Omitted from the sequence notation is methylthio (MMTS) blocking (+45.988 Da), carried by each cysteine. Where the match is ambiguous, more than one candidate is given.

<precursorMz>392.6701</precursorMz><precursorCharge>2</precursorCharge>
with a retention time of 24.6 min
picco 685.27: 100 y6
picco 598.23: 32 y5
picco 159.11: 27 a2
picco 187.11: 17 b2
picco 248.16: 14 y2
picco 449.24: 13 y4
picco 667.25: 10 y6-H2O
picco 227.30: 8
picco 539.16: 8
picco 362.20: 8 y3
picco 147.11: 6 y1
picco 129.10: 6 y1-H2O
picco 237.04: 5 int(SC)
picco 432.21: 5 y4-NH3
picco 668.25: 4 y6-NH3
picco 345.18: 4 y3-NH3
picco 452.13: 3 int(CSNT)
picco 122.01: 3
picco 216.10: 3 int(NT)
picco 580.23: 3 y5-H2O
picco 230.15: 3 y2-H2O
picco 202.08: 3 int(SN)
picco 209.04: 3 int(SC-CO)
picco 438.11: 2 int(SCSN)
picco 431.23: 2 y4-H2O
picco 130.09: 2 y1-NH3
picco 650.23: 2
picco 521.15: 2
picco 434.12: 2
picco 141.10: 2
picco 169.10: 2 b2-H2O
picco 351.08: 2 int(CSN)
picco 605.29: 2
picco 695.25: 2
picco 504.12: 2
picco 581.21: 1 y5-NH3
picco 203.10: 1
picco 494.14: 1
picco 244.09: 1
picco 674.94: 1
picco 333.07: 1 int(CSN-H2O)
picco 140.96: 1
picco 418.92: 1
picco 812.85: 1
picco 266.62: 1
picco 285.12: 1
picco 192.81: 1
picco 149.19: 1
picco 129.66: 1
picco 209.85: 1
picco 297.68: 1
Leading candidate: VSCSNTK
Confidence: high, 99%
Close rivals: n/a
Modified residues: only the fixed ones | Formula: C29H53N9O12S2 | Bond coverage: 6 of 6 | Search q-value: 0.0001 | Neutral mass: 783.326 Da

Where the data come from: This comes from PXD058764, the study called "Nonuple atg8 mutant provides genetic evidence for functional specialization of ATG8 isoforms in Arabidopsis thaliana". The sample originates from Arabidopsis thaliana. The study tests whether the nine ATG8 isoforms of Arabidopsis thaliana have specialised functions, using a nonuple atg8 mutant complemented with single isoforms. Proximity labelling proteomics (TurboID fused to ATG8A or ATG8H, with TurboID alone as control) in seedlings under nitrogen starvation or control medium identifies isoform-specific interactors. Sample conditions: strain: Col-0; material: seedlings, 7-day-old; extract: streptavidin pull-down of biotinylated proteins, on-bead trypsin digest. For digestion, trypsin was used. Run on Orbitrap Exploris 480, fragmented with HCD.